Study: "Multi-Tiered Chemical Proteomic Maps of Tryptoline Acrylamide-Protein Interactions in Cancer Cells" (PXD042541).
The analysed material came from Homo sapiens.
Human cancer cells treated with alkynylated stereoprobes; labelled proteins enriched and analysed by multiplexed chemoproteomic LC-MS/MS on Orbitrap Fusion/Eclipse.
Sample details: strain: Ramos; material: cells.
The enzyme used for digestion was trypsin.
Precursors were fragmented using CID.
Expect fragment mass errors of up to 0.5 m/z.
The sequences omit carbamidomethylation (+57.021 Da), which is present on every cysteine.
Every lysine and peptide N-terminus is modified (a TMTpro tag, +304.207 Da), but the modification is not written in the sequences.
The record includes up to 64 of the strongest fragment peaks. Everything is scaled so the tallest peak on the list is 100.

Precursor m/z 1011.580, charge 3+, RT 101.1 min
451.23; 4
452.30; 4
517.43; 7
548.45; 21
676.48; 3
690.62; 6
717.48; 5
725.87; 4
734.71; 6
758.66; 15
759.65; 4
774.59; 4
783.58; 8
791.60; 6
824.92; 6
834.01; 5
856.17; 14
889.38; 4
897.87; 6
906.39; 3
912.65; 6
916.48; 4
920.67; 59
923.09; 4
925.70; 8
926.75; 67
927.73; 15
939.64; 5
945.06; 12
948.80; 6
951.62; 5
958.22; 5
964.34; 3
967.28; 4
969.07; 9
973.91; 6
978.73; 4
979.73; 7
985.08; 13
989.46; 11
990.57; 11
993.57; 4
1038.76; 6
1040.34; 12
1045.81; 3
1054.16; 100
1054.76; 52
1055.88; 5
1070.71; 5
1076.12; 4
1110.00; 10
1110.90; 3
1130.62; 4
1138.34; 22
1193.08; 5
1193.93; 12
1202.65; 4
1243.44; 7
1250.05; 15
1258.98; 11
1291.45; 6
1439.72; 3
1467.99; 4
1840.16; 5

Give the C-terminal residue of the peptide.
Lysine, written K.

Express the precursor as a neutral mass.
Take the m/z, subtract 1.00728, multiply what remains by 3, and you get 3031.718 Da.

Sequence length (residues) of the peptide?
The peptide has 23 residues.

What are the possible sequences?
RSPEAPQPVIAMEEPAVPAPLPK - 0.99

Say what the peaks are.
758.66 y_4 | 926.75 y_6 | 1193.93 y_9 | 774.59 b_4 | 1070.71 b_7 | 690.62 b_10^2+ | 791.60 b_12^2+ | 856.17 b_13^2+ | 1840.16 b_14 | 920.67 b_14^2+ | 969.07 b_15^2+ | 1054.16 b_17^2+ | 1138.34 b_19^2+ | 548.45 y_2 or b_2 | 759.65 y_4 iso1 | 927.73 y_6 iso1

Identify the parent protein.
Hematopoietic lineage cell-specific protein (HCLS1, P14317), residues 274 to 296.